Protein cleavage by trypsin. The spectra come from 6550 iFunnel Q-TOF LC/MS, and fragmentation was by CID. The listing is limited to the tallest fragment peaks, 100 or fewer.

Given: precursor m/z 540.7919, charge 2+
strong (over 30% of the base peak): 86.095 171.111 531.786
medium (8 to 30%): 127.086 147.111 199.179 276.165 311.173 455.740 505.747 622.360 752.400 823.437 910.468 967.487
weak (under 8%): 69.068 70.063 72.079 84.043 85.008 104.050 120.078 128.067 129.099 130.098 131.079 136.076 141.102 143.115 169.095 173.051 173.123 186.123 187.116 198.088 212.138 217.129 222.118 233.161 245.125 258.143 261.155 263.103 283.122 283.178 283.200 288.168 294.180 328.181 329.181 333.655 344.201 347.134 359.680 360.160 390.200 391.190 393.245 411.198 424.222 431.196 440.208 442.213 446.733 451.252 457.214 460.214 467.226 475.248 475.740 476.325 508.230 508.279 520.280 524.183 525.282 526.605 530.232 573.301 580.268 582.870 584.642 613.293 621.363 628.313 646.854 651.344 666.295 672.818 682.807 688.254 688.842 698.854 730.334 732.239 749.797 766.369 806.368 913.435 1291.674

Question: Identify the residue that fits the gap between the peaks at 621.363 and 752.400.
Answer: Delta = 131.037; match: methionine (M) (residue mass 131.040).

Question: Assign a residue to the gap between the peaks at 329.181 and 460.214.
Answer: The spacing comes out at 131.033. That corresponds to methionine (M), residue mass 131.040.

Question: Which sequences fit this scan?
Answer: IGSAMLDVFK
Confidence: 99%
Could also be: nothing close

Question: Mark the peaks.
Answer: 86.095 immonium L/I | 531.786 prec-H2O^2 | 171.111 b2 | 967.487 y9 | 147.111 y1 | 910.468 y8 | 752.400 y6 | 311.173 b4-H2O | 455.740 y8^2 | 823.437 y7 | 143.115 a2 | 360.160 internal MLD | 475.740 y9-NH3^2 | 329.181 b4 | 446.733 y8-H2O^2 | 120.078 immonium F | 508.279 y4 | 621.363 y5 | 393.245 y3 | 431.196 internal AMLD | 258.143 b3 | 294.180 y2 | 460.214 b5 | 72.079 immonium V | 573.301 b6 | 442.213 b5-H2O | 347.134 internal GSAM | 475.248 y9-H2O^2 | 104.050 immonium M

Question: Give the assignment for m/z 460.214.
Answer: Peak m/z 460.214 -> b5: the first 5 residues (IGSAM), charge 1+.

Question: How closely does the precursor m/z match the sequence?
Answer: The calculated m/z equals 540.7915; accordingly, the error equals +0.7 ppm.

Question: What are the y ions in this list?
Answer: y1, y2, y3, y4, y5, y6, y7, y8 and y9.